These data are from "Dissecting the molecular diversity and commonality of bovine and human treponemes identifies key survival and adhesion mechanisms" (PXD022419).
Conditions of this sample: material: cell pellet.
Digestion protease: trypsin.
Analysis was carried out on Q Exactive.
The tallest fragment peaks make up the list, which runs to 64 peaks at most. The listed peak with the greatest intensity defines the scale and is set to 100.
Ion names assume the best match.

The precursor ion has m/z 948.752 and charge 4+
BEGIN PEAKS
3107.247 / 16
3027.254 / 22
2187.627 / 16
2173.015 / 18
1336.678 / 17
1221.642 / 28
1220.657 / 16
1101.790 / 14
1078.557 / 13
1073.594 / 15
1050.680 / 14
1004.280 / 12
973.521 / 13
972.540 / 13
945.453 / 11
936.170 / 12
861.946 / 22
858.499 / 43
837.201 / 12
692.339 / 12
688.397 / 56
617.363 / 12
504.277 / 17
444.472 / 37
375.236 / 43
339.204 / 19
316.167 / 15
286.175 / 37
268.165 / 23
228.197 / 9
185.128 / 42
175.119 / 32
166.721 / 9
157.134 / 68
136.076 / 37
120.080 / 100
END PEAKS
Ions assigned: 175.119 = y1; 375.236 = y3; 504.277 = y4; 617.363 = y5; 688.397 = y6; 858.499 = y8; 972.540 = y9; 1073.594 = y10; 1220.657 = y11; 185.128 = b2; 286.175 = b3; 268.165 = b3-H2O; 339.204 = b4-H2O; 945.453 = b10-H2O; 861.946 = b17-NH3++; 157.134 = a2; 120.080 = F immonium; 136.076 = Y immonium
Peptide call: ALTAYSGIDAIVHNIEAFVSVLATDFTNGLALESLR, 90%
PTMs: none; Monoisotopic mass: 3790.9782 Da; Intensity explained: 68%; From protein: Aldehyde-alcohol dehydrogenase (adhE, A0A0B7H3C5); Location: 642-677